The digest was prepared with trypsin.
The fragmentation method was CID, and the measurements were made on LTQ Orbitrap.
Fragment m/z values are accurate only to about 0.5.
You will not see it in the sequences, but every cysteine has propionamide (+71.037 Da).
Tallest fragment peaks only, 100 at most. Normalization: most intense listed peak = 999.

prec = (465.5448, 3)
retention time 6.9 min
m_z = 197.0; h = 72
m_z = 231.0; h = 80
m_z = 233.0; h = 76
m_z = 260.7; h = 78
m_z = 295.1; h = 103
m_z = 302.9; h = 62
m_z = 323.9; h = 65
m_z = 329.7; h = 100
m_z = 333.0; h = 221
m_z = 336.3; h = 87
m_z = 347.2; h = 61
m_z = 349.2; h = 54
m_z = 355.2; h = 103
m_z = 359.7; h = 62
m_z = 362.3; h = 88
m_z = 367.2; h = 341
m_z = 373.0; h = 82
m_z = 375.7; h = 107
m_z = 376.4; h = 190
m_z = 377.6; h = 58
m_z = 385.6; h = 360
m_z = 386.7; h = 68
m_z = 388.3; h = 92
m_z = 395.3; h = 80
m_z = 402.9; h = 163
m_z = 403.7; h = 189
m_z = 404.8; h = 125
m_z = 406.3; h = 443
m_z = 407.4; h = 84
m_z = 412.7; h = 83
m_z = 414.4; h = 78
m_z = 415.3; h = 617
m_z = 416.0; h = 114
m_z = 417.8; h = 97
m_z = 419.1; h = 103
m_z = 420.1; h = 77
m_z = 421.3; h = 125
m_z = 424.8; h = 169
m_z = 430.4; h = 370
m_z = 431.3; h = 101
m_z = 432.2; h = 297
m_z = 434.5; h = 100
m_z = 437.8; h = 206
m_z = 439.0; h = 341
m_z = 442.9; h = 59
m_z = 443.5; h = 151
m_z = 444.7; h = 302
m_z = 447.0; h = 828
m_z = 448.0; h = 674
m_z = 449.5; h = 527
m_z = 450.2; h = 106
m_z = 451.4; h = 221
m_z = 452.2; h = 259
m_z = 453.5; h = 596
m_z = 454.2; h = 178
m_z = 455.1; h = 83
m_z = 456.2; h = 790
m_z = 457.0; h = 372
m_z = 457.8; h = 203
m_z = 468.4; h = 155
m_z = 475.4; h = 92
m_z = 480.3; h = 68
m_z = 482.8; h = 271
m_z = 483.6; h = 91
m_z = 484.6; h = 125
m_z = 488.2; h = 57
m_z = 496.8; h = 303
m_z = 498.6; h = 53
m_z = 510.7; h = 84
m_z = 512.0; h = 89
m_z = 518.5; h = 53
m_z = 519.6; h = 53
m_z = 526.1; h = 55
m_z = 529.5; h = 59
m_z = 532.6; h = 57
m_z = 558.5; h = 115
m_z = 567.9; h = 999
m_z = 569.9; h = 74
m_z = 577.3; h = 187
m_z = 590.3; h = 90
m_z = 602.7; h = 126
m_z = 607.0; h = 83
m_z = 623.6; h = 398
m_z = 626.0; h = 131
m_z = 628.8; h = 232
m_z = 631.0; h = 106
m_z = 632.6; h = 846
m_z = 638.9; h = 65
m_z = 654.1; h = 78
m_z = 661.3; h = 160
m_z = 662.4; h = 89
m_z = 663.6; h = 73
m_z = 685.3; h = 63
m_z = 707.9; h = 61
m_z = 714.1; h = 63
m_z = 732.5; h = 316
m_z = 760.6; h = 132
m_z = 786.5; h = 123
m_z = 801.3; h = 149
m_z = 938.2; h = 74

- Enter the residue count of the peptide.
  A total of 13 residues.

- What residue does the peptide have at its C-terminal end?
  Arginine, written R.

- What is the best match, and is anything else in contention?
  MENNHPNTPAGGR
P(correct): 99%
Runners-up: none close

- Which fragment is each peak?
  347.2: a3
362.3: b6^2
385.6: y8^2
419.1: b7^2
510.7: y10^2
518.5: b9^2
567.9: y11^2
632.6: y12^2
938.2: b8

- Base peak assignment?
  m/z 567.9 represents y11^2, namely the last 11 residues (NNHPNTPAGGR), charge 2+.